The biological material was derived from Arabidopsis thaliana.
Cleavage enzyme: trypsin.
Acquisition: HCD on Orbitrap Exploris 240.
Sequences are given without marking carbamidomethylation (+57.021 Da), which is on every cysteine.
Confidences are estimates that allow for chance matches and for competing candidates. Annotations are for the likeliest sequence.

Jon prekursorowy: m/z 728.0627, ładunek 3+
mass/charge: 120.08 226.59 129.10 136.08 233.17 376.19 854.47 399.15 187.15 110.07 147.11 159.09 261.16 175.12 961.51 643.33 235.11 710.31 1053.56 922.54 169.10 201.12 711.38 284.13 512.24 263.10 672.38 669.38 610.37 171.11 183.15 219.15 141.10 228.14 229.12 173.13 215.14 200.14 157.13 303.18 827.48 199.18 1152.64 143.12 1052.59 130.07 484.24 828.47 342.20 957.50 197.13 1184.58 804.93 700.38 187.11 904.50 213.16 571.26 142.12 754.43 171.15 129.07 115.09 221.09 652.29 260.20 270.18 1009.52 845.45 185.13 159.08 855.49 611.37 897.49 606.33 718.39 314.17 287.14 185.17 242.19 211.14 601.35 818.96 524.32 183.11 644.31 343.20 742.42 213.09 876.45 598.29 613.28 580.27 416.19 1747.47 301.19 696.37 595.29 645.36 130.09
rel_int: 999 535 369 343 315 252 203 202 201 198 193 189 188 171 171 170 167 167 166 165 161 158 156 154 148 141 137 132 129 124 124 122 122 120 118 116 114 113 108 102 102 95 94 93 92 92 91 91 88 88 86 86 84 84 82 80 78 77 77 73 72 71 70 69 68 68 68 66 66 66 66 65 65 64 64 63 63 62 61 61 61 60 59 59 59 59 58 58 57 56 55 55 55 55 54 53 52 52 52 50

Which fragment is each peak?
{"175.12": "y1", "601.35": "y6", "672.38": "y7", "922.54": "y9", "1053.56": "y10", "1152.64": "y11", "804.93": "y15(2+)", "854.47": "y16(2+)", "961.51": "y18(2+)", "261.16": "b2", "376.19": "b3", "645.36": "b6", "845.45": "y16-H2O(2+)", "233.17": "a2", "228.14": "int. AGV", "270.18": "int. VVA", "314.17": "int. DVV", "110.07": "immonium H", "120.08": "immonium F"}

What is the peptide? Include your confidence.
{"LFDVVAFTHVMHLAAQAGVR": "confident, 99%"}

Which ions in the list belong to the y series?
y1, y6, y7, y9, y10, y11, y15, y16 and y18.

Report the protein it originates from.
UDP-glucuronate 4-epimerase 1 (GAE1, Q9M0B6), residues 157 to 176.

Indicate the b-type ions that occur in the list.
b2, b3 and b6.

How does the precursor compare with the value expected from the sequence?
theoretical_mz=728.0578; error=+6.7 ppm.